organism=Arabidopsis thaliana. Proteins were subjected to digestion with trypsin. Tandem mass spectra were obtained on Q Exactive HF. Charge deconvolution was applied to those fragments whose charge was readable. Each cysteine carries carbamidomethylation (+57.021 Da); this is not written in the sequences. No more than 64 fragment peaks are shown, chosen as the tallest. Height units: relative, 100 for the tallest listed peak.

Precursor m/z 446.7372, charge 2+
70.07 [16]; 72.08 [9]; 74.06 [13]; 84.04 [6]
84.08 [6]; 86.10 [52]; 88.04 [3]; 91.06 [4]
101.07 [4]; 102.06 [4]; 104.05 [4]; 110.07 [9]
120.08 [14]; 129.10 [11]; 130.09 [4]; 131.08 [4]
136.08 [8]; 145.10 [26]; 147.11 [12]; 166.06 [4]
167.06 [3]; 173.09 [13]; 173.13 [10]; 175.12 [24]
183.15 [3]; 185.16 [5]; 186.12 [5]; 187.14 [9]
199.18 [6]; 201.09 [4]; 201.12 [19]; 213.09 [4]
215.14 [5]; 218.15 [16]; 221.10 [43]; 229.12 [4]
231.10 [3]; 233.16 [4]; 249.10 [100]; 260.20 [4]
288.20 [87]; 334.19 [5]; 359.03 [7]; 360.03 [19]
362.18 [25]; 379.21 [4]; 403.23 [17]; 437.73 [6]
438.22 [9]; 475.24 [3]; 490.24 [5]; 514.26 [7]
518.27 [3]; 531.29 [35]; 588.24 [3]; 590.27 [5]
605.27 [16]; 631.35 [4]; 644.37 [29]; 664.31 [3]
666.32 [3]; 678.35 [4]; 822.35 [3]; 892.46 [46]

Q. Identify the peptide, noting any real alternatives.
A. {"(-17.03)-QHLQDLR": "99%"}

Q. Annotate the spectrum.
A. 249.10 -> b2 | 288.20 -> y2 | 86.10 -> L/I immonium | 892.46 -> precursor | 221.10 -> a2 | 531.29 -> y4 | 644.37 -> y5 | 362.18 -> b3 | 175.12 -> y1 | 201.12 -> internal-DL-CO | 403.23 -> y3 | 605.27 -> b5 | 438.22 -> precursor-NH3++ | 110.07 -> H immonium | 514.26 -> y4-NH3 | 437.73 -> precursor-H2O++ | 84.04 -> a1 | 334.19 -> a3 | 490.24 -> b4 | 101.07 -> Q immonium | 229.12 -> internal-DL | 379.21 -> internal-HLQ | 588.24 -> b5-NH3 | 88.04 -> D immonium